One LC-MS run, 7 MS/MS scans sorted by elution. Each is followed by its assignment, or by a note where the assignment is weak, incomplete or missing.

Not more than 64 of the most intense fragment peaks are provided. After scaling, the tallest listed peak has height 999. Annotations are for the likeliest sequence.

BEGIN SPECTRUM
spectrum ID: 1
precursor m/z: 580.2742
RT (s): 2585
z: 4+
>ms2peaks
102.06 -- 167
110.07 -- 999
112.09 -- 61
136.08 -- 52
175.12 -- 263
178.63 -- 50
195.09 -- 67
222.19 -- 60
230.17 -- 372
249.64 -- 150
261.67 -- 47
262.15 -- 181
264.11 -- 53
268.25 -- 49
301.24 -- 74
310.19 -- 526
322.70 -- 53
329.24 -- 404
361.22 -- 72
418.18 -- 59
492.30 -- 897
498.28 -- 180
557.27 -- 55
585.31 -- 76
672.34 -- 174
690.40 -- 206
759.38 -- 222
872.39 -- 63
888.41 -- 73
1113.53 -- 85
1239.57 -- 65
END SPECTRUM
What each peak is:
y1 +R: 175.12
y2 +S: 262.15
y3 +V: 361.22
y4 +H: 498.28
y4++: 249.64
y5 +S: 585.31
y6 +S: 672.34
y7 +S: 759.38
y8 +E: 888.41
y10 +PQ: 1113.53
y10++: 557.27
b1 +(+229.16)-V: 329.24
b2 +Y: 492.30
b4 +PT: 690.40
y12-H3PO4: 1239.57
a1: 301.24
GH internal: 195.09
Imm-E: 102.06
Imm-H: 110.07
Imm-R-NH3: 112.09
Imm-Y: 136.08
intact tag: 230.17
Matches:
1) (+229.16)-VYPTPGHGS(+79.97)PQESSSHVSR (confidence 0.99)
Monoisotopic mass: 2317.0691 Da
Mass error: -0.6 ppm
Share of listed intensity explained: 84%
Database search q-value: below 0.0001
Protein: Protein FAM110B (Fam110b, Q8C739)

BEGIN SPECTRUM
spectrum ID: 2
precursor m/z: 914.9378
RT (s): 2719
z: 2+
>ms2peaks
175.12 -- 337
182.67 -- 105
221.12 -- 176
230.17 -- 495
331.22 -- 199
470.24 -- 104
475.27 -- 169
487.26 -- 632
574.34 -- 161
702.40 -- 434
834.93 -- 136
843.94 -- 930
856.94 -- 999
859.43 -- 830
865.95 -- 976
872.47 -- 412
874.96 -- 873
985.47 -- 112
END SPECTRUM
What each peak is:
y1 +R: 175.12
y5: 487.26
y9: 859.43
b1 +(+229.16)-T: 331.22
b3 +GS: 475.27
b4 +V: 574.34
b5 +Q: 702.40
y5-NH3: 470.24
b7-H3PO4: 872.47
p-H3PO4++: 865.95
intact tag: 230.17
Matches:
1) (+229.16)-TGSVQTS(+79.97)PSSTPGTGR (confidence 0.85)
Monoisotopic mass: 1827.8567 Da
Mass error: +2.4 ppm
Share of listed intensity explained: 59%
Protein: Regulating synaptic membrane exocytosis protein 2 (Rims2, Q9EQZ7)

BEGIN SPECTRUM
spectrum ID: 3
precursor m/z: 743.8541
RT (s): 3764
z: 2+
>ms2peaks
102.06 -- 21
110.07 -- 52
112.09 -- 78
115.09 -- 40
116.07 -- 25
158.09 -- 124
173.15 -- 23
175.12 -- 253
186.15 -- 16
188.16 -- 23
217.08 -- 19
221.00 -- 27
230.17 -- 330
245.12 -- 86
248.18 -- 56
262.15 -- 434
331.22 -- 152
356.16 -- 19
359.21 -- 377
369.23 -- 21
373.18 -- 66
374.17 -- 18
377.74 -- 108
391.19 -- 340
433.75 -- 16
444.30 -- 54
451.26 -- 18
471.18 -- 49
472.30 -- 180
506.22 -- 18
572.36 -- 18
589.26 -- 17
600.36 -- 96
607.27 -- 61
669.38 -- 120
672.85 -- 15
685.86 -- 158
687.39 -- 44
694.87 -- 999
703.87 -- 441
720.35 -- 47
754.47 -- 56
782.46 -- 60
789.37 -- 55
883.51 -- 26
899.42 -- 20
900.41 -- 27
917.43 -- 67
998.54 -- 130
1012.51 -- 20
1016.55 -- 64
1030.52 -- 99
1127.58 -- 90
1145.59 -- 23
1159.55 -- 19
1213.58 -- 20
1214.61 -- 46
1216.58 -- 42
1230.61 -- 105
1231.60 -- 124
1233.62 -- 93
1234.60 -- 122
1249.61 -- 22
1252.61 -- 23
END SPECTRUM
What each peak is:
y1 +R: 175.12
y2 +S: 262.15
y3 +E: 391.19
y4 +D: 506.22
y5 +T: 607.27
y6 +I: 720.35
b1 +(+229.16)-E: 359.21
b2 +I: 472.30
b3 +Q: 600.36
y1-NH3: 158.09
y2-NH3: 245.12
y3-H2O: 373.18
y3-NH3: 374.17
y5-H2O: 589.26
y7-H3PO4: 789.37
y8-H3PO4: 917.43
y9-H3PO4: 1030.52
b4-H3PO4: 669.38
b5-H3PO4: 782.46
b6-H3PO4: 883.51
b7-H3PO4: 998.54
b8-H3PO4: 1127.58
b9-H3PO4: 1214.61
a1: 331.22
a2: 444.30
a3: 572.36
p-H3PO4++: 694.87
TD internal: 217.08
Imm-E: 102.06
Imm-R-NH3: 112.09
intact tag: 230.17
Matches:
1) (+229.16)-EIQS(+79.97)ITDESR (confidence 0.98)
Monoisotopic mass: 1485.6915 Da
Mass error: +1.4 ppm
Share of listed intensity explained: 70%
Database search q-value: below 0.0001
Protein: Solute carrier family 12 member 5 (Slc12a5, Q91V14)

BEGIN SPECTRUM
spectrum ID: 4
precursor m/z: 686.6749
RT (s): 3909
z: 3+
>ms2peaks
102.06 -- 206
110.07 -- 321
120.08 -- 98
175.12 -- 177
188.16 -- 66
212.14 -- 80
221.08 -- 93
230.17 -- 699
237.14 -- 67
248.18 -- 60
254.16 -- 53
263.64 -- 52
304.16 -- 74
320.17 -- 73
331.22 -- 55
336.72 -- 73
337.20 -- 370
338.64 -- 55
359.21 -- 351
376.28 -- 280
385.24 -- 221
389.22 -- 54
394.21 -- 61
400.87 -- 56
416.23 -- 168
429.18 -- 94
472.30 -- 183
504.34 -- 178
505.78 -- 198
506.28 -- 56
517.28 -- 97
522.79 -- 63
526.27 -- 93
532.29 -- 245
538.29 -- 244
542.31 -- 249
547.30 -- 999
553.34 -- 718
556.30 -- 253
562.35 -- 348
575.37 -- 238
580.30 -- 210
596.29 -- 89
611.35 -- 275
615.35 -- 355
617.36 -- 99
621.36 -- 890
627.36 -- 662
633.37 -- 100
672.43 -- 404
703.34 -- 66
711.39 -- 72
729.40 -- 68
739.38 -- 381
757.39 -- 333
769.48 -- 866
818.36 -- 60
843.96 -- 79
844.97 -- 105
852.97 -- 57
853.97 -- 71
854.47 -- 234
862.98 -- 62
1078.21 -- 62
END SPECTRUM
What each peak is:
y1 +K(+229.16): 376.28
y2 +Q: 504.34
y3 +A: 575.37
y4 +P: 672.43
y4++: 336.72
y5 +P: 769.48
y5++: 385.24
b1 +(+229.16)-E: 359.21
b2 +L: 472.30
y8-H3PO4++: 553.34
b5-H3PO4: 757.39
b7-H3PO4++: 505.78
b8-H3PO4++: 596.29
a1: 331.22
PPAQ internal: 394.21
Imm-E: 102.06
intact tag: 230.17
Matches:
1) (+229.16)-ELSS(+79.97)EPRT(+79.97)PPAQK(+229.16) (confidence 0.60)
2) (+229.16)-ELS(+79.97)SEPRT(+79.97)PPAQK(+229.16) (confidence 0.40)
The peaks do not settle the modification site.
Protein: Microtubule-associated protein 1A (Map1a, Q9QYR6)

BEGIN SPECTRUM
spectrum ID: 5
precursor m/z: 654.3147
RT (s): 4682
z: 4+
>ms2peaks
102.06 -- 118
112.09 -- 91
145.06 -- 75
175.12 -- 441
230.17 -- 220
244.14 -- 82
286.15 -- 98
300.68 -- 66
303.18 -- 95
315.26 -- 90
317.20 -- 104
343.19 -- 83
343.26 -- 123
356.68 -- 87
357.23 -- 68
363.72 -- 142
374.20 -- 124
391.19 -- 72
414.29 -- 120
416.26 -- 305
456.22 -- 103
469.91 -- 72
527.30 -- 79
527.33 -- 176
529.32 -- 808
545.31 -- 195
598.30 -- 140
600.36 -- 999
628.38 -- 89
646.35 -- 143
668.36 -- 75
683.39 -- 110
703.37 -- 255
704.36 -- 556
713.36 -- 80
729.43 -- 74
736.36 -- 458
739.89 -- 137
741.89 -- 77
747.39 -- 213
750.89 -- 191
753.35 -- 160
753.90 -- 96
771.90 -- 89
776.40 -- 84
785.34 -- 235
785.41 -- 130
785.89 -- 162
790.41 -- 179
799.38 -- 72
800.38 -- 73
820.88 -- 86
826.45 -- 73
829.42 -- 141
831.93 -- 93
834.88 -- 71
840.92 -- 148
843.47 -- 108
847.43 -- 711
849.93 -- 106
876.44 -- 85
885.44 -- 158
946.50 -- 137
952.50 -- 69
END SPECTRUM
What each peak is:
y1 +R: 175.12
y2 +Q: 303.18
y3 +L: 416.26
y4 +E: 545.31
y5 +T: 646.35
y6 +G: 703.37
y7 +S: 790.41
y8 +G: 847.43
y9 +V: 946.50
y14++: 750.89
b1 +(+229.16)-L: 343.26
b2 +A: 414.29
b3 +D: 529.32
b4 +A: 600.36
b5 +M(+15.99): 747.39
b12++: 785.34
b13++ +V: 834.88
y2-NH3: 286.15
y4-H2O: 527.30
y6-H2O++: 343.19
y8-H2O: 829.42
y14-H2O++: 741.89
y15-H3PO4++: 785.41
y16-H3PO4++: 849.93
y17-H3PO4++: 885.44
b5-CH4SO: 683.39
b12-H3PO4++: 736.36
b13-H3PO4++: 785.89
a1: 315.26
GS internal: 145.06
SR internal: 244.14
PSRD internal: 456.22
Imm-E: 102.06
Imm-R-NH3: 112.09
intact tag: 230.17
Matches:
1) (+229.16)-LADAM(+15.99)AES(+79.97)PSRDVVGSGTELQR (confidence 0.95)
2) (+229.16)-LADAM(+15.99)AESPS(+79.97)RDVVGSGTELQR (confidence 0.05)
The peaks do not settle the modification site.
Monoisotopic mass: 2613.2309 Da
Mass error: -0.4 ppm
Share of listed intensity explained: 70%
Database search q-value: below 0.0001
Protein: BCAS3 microtubule associated cell migration factor (Bcas3, Q8CCN5)

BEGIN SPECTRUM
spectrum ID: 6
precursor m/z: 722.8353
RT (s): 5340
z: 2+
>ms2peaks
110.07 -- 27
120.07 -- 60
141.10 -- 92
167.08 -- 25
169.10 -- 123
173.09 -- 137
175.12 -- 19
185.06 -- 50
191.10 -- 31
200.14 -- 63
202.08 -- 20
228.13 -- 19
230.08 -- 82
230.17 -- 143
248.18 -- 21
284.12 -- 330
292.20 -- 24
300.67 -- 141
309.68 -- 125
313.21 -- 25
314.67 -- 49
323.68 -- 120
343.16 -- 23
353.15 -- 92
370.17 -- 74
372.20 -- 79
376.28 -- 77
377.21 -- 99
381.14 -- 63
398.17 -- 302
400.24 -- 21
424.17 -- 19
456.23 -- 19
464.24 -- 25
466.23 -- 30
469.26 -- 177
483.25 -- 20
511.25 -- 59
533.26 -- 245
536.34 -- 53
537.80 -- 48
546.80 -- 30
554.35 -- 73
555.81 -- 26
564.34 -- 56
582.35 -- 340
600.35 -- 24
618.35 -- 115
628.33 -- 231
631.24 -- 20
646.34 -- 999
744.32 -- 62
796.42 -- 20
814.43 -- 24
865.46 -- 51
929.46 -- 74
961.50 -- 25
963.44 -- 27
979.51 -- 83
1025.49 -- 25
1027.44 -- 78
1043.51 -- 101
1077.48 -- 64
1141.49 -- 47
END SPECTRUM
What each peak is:
y1 +T: 120.07
y2 +A: 191.10
y5 +DNL: 533.26
y8 +LPA: 814.43
b1 +(+229.16)-M(+15.99): 377.21
b2 +S: 464.24
b3 +S(+79.97): 631.24
b4 +L: 744.32
b7 +PAD: 1027.44
b8 +N: 1141.49
y2-H2O: 173.09
y8-H2O: 796.42
b2-CH4SO: 400.24
b4-H3PO4: 646.34
b7-H3PO4: 929.46
b7-CH4SO: 963.44
b8-H3PO4: 1043.51
b8-CH4SO: 1077.48
PAD internal: 284.12
DNL internal: 343.16
PADN internal: 398.17
PADNL internal: 511.25
intact tag: 230.17
Matches:
1) (+229.16)-M(+15.99)SS(+79.97)LPADNLAT (confidence 0.95)
Monoisotopic mass: 1443.6520 Da
Mass error: +2.8 ppm
Share of listed intensity explained: 51%
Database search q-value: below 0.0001
Protein: Pituitary adenylate cyclase-activating polypeptide type I receptor (Adcyap1r1, P70205)

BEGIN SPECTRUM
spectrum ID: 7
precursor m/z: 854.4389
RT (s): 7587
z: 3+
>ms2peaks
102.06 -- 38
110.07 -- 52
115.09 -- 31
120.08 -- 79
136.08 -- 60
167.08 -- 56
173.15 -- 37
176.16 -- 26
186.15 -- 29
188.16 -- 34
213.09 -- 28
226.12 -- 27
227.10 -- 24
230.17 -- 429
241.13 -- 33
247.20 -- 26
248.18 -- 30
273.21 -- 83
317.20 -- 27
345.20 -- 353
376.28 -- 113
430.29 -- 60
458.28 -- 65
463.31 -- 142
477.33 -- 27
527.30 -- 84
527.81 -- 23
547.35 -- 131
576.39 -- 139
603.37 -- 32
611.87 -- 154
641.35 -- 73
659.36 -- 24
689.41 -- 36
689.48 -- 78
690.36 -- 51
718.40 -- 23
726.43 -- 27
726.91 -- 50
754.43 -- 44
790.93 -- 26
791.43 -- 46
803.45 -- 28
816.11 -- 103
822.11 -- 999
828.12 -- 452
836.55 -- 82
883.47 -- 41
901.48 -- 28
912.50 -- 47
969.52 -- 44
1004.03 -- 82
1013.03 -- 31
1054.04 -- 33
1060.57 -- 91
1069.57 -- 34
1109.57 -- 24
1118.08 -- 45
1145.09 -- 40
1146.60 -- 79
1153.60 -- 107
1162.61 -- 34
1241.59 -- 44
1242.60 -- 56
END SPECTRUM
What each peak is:
y1 +K(+229.16): 376.28
y2 +S: 463.31
y3 +L: 576.39
y4 +I: 689.48
y5 +F: 836.55
y7++ +TR: 547.35
y8++ +E: 611.87
y11++ +END: 790.93
b1 +(+229.16)-D: 345.20
b2 +I: 458.28
b3-H3PO4: 527.30
b4-H3PO4: 641.35
b5-H3PO4: 754.43
b6-H3PO4: 883.47
b9-H3PO4: 1241.59
a1: 317.20
a2: 430.29
Imm-E: 102.06
Imm-F: 120.08
intact tag: 230.17
y11++ iso1: 791.43
b9-H3PO4 iso1: 1242.60
Matches:
1) (+229.16)-DIS(+79.97)NLEENDETRFILSK(+229.16) (confidence 0.99)
Monoisotopic mass: 2560.2828 Da
Mass error: +4.7 ppm
Share of listed intensity explained: 42%
Protein: Sodium-dependent neutral amino acid transporter SLC6A17 (Slc6a17, Q8BJI1)

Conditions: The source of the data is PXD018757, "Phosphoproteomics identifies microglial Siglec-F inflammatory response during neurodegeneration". In terms of species, the sample is from Mus musculus. Conditions of this sample: method: TMT labelled, phosphopeptide enrichment, LC-MS/MS. The protease here was trypsin. The fragments were produced by HCD.